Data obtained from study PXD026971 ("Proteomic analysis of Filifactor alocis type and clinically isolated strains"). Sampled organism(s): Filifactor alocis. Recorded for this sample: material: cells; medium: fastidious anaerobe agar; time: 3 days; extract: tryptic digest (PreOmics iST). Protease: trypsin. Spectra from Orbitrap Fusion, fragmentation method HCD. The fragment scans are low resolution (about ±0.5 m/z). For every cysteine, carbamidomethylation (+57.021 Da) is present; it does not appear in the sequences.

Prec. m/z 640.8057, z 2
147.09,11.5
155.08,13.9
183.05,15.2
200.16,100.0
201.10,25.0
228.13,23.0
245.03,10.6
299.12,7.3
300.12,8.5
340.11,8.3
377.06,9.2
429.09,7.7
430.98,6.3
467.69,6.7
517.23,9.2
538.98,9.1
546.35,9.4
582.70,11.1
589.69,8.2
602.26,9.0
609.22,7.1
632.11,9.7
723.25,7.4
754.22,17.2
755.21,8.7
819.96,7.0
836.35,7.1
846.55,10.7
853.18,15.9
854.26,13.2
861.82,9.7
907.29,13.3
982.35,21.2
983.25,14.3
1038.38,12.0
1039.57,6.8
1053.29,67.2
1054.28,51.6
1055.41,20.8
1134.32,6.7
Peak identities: 147.09 -> y1, 377.06 -> y3, 754.22 -> y6, 853.18 -> y7, 982.35 -> y8, 1053.29 -> y9, 228.13 -> b2, 299.12 -> b3, 1134.32 -> b10, 836.35 -> y7-NH3, 200.16 -> a2, 755.21 -> y6 13C, 983.25 -> y8 13C, 1054.28 -> y9 13C
Best match: NIAEVDFDETK, 0.99
Formula: C55H85N13O22 | Calculated mass: 1279.5932 Da | Share of listed intensity explained: 57% | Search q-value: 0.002 | Precursor neutral mass: 1279.597 Da | Order not shown by the fragments: N1-I2, D6-D8, E9-T10